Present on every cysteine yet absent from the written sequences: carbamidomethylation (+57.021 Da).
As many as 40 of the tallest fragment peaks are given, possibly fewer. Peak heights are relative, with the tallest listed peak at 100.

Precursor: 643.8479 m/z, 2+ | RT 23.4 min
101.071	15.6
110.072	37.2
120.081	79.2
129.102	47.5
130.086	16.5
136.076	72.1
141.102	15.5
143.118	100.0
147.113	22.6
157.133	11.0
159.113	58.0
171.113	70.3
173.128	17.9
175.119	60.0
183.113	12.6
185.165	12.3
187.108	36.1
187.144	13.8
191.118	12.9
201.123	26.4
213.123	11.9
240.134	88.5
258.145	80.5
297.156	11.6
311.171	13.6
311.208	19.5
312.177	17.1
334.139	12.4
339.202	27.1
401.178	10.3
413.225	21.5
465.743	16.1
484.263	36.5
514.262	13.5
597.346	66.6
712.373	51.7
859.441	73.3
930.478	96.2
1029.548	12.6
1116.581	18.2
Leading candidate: GLSVAFDLATHR (confidence 99%)
PTMs: none
Chemical formula: C57H91N17O17
Theoretical neutral mass: 1285.6779 Da
Precursor error: +2.6 ppm
Backbone bonds with an ion: 10 of 11
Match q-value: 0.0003
Observed mass: 1285.681 Da
Order not fixed by the main ion series: G1-L2
Peaks accounted for: imm(H) at 110.072, imm(F) at 120.081, a2 at 143.118, int. SV-CO at 159.113, b2 at 171.113, int. LS-CO at 173.128, y1 at 175.119, int. LS-H2O at 183.113, int. SV at 187.108, int. LS at 201.123, b3-H2O at 240.134, b3 at 258.145, y2 at 312.177, int. AFD at 334.139, b4-H2O at 339.202, y3 at 413.225, y8(2+) at 465.743, y4 at 484.263, y5 at 597.346, y6 at 712.373, y7 at 859.441, y8 at 930.478, y9 at 1029.548, y10 at 1116.581

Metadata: Protein digestion was performed with trypsin. These are HCD spectra acquired on Q Exactive.